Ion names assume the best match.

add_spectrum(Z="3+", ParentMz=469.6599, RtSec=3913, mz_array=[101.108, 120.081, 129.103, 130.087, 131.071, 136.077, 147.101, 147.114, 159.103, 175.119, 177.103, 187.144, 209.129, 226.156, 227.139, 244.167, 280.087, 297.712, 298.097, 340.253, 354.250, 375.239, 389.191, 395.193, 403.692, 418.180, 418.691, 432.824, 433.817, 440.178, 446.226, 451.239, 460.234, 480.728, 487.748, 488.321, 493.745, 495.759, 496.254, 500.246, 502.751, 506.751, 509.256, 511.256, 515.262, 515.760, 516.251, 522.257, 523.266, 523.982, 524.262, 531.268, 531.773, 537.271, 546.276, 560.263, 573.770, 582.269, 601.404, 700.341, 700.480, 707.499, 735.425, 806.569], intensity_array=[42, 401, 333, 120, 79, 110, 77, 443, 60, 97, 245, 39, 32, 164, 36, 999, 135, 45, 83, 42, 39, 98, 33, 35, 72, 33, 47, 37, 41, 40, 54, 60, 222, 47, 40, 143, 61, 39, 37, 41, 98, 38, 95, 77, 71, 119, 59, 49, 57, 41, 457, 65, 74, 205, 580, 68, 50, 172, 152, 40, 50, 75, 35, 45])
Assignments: [(101.108, "a1"), (175.119, "y1"), (297.712, "b5^2"), (354.250, "b6^2"), (375.239, "y3"), (488.321, "y4"), (601.404, "y5"), (700.480, "y6"), (707.499, "b6"), (806.569, "b7")]
Call: KVRPLLVLLLSR
Confidence: 90%
Modified residues: none | Share of listed intensity explained: 10% | Bonds covered: 6 of 11 | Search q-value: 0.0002 | Protein match: Hexaprenyl pyrophosphate synthase, mitochondrial (COQ1, P18900) | Residues: 85-96 | Order not fixed by the main ion series: K1-L5, L10-S11

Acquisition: The sample was prepared from Saccharomyces cerevisiae. Sample details: material: mitochondria; genotype: wild type; method: Orbitrap Exploris 480, DDA positive mode. enzyme=trypsin. Fragmentation | HCD.